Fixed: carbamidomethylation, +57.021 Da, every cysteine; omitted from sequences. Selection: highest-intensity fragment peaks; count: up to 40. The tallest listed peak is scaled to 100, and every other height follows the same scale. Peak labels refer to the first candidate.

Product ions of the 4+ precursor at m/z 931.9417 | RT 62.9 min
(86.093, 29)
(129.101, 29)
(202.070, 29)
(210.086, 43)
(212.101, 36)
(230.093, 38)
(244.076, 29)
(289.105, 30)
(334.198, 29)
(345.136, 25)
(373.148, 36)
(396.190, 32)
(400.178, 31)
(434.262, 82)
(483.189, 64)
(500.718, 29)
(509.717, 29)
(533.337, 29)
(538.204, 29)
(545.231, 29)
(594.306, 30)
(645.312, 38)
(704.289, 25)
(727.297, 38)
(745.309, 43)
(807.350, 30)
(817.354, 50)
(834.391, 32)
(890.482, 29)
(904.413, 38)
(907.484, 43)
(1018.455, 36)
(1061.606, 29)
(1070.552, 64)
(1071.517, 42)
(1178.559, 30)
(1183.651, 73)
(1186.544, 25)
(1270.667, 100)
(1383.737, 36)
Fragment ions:
434.262 → y4
533.337 → y5
907.484 → y8
1070.552 → y9
1183.651 → y10
1270.667 → y11
1383.737 → y12
289.105 → b2
834.391 → b9
1178.559 → b13
890.482 → y8-17
745.309 → b8-18
817.354 → b9-17
1018.455 → b11-18
345.136 → internal SPC
538.204 → internal YNEM
Proposed peptide: QCGATTSGATTAAATSNSPCFQGNLSLYNEMVSSIK
Reliability: 60%
Other possibilities: something else 40%
Measured neutral mass: 3723.738 Da

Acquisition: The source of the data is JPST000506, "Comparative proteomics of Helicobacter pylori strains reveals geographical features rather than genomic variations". Sample details: organism: Helicobacter pylori. The protease used was trypsin.